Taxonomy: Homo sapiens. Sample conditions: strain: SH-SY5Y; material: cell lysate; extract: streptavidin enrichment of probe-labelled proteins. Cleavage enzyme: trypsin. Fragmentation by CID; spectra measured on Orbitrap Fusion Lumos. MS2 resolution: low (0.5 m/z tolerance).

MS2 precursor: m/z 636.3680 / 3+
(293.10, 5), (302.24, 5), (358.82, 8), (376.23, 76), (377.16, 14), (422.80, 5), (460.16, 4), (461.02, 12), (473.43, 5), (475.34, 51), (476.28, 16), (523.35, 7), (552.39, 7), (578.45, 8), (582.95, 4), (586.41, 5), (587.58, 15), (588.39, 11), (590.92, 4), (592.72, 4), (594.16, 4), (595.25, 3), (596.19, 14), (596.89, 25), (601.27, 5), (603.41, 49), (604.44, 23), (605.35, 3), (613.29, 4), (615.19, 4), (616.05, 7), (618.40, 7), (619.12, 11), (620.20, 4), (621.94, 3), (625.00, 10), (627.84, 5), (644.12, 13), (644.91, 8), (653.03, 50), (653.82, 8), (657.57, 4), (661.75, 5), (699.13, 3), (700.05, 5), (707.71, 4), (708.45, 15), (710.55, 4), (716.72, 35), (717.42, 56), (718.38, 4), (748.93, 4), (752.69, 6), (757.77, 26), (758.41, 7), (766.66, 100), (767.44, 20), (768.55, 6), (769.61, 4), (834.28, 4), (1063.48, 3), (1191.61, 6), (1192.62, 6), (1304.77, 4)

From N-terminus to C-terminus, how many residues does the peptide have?
15 amino acid residues.

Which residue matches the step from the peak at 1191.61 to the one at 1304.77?
The gap amounts to 113.16; the matching residue is leucine or isoleucine (L/I) at residue mass 113.08.

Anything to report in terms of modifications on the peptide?
Yes. Reportable: a TMT 6/10/11-plex tag on K15.

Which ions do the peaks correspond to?
376.23: y1 +K[+229.1629]
475.34: y2 +V
603.41: y3 +Q
302.24: y3++
358.82: y4++ +I
422.80: y5++ +Q
552.39: y8++ +SAT
657.57: y10++ +PL
594.16: b5
1063.48: b10
1191.61: b11 +Q
596.19: b11++
1304.77: b12 +I
653.03: b12++
766.66: b14++ +QV
586.41: y3-NH3
587.58: b11-H2O++
644.12: b12-H2O++
716.72: y4 or b13++
757.77: b14-H2O++ or b14-NH3++
377.16: y1 iso1
476.28: y2 iso1
604.44: y3 iso1

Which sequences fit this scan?
#1 LQQSHPLSATQIQVK[+229.1629] (confidence 99%)

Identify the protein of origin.
Spectrin alpha chain, non-erythrocytic 1 (SPTAN1, Q13813), residues 321 to 335.

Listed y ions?
y1, y2, y3, y4, y5, y8 and y10.

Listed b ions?
b5, b10, b11, b12 and b14.

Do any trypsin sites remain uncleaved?
The peptide contains none.